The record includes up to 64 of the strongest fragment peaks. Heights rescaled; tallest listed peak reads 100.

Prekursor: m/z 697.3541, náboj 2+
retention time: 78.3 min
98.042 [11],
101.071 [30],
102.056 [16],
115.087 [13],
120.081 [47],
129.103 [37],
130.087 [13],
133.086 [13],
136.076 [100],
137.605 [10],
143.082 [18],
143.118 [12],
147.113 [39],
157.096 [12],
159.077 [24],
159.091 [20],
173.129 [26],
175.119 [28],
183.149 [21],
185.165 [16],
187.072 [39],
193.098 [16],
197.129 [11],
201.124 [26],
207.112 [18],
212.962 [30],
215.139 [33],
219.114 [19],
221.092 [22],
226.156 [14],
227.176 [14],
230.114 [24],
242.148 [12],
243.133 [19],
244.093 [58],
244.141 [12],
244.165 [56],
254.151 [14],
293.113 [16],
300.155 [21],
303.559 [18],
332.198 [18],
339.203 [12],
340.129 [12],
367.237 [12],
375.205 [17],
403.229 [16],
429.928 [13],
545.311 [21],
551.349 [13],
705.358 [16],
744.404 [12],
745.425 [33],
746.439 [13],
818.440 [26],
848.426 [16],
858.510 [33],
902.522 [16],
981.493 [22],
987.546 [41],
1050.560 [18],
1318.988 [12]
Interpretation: DAGYEISLGLMPK
Probability: 99%
Modifications: none
Calculated monoisotopic mass: 1392.6959 Da
Precursor mass error: -1.6 ppm
Intensity explained: 39%
Bond coverage: 9 of 12
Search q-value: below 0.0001
From protein: Alpha-aminoadipic semialdehyde synthase, mitochondrial (AASS, A8E657)
Observed mass: 1392.694 Da
Peak assignments: 102.056 -> E immonium, 129.103 -> y1-18, 130.087 -> y1-17, 136.076 -> Y immonium, 147.113 -> y1, 159.077 -> a2, 187.072 -> b2, 226.156 -> y2-18, 244.093 -> b3, 244.165 -> y2, 375.205 -> y3, 545.311 -> y5, 745.425 -> y7, 858.510 -> y8, 987.546 -> y9

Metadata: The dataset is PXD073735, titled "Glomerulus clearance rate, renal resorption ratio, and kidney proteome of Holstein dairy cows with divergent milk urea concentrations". The analysed material came from Bos taurus. Sample conditions: strain: German Holstein; material: kidney cortex and medulla; medium: total mixed ration, 15% crude protein. The digestion used trypsin. Recorded on Q Exactive HF.